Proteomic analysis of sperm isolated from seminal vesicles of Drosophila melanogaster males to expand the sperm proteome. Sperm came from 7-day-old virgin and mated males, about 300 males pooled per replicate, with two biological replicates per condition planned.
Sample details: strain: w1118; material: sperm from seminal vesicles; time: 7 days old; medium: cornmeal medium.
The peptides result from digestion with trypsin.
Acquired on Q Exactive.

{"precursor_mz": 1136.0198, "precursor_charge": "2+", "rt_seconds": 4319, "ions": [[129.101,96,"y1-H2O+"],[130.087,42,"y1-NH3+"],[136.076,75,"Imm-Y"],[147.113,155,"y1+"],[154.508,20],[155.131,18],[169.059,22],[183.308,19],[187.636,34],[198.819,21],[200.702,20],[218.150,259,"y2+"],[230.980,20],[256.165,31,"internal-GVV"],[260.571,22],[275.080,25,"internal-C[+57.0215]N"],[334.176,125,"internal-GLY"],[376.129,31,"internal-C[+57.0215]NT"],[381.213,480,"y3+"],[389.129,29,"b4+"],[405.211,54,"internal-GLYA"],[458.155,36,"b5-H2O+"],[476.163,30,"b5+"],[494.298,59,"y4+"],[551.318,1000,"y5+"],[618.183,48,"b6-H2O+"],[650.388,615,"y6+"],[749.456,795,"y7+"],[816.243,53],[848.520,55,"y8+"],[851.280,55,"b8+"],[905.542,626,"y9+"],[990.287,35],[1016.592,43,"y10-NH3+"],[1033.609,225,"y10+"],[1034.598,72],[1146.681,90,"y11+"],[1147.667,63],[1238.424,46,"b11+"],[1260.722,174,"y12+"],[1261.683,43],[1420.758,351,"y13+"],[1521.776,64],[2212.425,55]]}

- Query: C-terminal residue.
  The residue is lysine (K).

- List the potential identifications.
  1. SEDGSC[+57.0215]NTC[+57.0215]NLQGVVVGLYAK, 0.99

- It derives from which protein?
  Cytosol aminopeptidase (S-Lap8, Q7K5K9), residues 39 to 59.

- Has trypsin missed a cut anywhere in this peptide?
  None present.